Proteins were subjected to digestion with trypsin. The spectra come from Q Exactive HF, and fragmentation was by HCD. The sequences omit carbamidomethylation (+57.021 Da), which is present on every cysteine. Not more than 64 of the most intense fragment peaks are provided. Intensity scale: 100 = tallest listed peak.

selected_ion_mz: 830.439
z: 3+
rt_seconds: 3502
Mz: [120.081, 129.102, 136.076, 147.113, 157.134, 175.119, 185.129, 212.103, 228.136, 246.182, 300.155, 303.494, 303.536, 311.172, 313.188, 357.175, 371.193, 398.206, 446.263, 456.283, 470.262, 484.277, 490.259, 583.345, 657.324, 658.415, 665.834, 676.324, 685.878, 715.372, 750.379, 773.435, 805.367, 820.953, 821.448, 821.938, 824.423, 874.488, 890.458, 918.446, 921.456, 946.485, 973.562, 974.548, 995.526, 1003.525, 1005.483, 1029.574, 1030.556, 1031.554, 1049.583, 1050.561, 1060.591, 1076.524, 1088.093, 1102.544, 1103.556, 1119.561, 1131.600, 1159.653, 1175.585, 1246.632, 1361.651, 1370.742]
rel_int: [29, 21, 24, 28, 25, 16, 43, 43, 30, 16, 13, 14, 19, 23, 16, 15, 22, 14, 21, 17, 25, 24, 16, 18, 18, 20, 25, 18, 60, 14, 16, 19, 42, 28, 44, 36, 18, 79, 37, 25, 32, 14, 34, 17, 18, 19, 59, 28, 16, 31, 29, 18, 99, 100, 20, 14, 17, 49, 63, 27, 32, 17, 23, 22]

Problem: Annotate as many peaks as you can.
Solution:
147.113,y(1)
246.182,y(2)
446.263,y(4)
658.415,y(6)
773.435,y(7)
874.488,y(8)
973.562,y(9)
1060.591,y(10)
1159.653,y(11)
1370.742,y(13)
685.878,y(13)++
1029.574,y(19)++
1131.600,y(21)++
228.136,b(2)
921.456,b(8)
1119.561,b(10)
665.834,b(12)++
715.372,b(13)++
129.102,y(1)-H2O
805.367,b(7)-NH3
1102.544,b(10)-NH3
657.324,b(12)-NH3++
750.379,b(14)-NH3++
824.423,parent-H2O+++
212.103,int. PN
300.155,int. VAE
311.172,int. PNV
398.206,int. PNVS
120.081,Imm-F
1103.556,b(10)-NH3 13C

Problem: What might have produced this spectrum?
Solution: LNGM[Oxidation]SFRVPTPNVSVTDLVAEVK (prob. 0.99)

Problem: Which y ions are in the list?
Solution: y1, y2, y4, y6, y7, y8, y9, y10, y11, y13, y19 and y21.

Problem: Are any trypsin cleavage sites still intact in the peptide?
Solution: n = 1; after R7.

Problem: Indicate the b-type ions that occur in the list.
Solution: b2, b8, b10, b12 and b13.